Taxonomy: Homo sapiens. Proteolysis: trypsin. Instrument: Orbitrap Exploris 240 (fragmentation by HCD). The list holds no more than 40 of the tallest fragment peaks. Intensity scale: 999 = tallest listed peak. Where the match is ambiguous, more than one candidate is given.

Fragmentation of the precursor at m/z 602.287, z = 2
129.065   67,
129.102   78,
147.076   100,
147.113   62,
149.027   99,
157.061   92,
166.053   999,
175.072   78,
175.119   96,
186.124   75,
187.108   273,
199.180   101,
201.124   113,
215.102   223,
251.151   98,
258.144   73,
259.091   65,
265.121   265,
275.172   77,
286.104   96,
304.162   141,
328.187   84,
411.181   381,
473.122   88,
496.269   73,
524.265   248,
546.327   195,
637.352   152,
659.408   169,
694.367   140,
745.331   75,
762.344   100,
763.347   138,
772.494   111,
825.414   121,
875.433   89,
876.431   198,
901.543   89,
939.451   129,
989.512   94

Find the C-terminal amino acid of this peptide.
Methionine, symbol M.

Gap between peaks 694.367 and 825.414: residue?
The match is methionine (M): gap 131.047, residue mass 131.040.

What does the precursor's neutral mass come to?
In daltons, 1202.559, from (m/z − 1.00728) × 2.

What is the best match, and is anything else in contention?
LC(+57.02)HLLGMNVM(+15.99)
Match confidence: 99%
Other contenders: n/a

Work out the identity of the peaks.
y1 (166.05), y2-64 (201.12), int HL (251.15), y2 (265.12), b3 (411.18), a4 (496.27), b4 (524.27), b5 (637.35), b6 (694.37), b7 (825.41), b8 (939.45)